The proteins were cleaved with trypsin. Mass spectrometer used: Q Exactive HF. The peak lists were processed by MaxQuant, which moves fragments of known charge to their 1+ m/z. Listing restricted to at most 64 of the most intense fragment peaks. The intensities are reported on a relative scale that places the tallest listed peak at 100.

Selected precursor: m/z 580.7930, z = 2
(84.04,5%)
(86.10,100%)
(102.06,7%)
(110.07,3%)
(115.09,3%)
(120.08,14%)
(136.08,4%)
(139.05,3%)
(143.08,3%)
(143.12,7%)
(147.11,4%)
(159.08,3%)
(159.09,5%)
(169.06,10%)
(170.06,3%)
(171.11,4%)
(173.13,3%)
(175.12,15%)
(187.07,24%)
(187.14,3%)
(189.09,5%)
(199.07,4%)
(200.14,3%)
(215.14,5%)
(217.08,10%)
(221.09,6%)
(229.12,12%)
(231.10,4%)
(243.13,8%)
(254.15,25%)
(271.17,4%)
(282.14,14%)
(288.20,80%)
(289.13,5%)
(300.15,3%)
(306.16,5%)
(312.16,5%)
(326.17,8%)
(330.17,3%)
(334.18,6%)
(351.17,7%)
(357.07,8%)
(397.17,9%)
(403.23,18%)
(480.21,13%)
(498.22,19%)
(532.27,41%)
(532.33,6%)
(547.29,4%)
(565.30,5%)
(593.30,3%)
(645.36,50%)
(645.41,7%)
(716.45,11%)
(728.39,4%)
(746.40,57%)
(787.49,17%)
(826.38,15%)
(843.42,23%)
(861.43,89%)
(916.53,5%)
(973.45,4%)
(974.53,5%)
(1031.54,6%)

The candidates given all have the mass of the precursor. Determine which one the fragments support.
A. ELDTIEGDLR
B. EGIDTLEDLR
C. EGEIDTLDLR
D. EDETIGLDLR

(B)
Series b and y, matched ions: 5 for A, 10 for B, 6 for C and 6 for D.

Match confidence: 99%
Ions assigned: 175.12: y1, 288.20: y2, 403.23: y3, 532.27: y4, 645.36: y5, 746.40: y6, 861.43: y7, 1031.54: y9, 187.07: b2, 300.15: b3, 271.17: y2-NH3, 728.39: y6-H2O, 843.42: y7-H2O, 169.06: b2-H2O, 282.14: b3-H2O, 397.17: b4-H2O, 498.22: b5-H2O, 102.06: a1, 159.08: a2, 143.12: int GI-CO, 171.11: int GI, 187.14: int TL-CO, 189.09: int DT-CO, 199.07: int DT-H2O, 215.14: int TL, 217.08: int DT, 229.12: int ID, 243.13: int LE, 312.16: int IDT-H2O, 330.17: int IDT, 84.04: imm(E-H2O), 86.10: imm(L/I)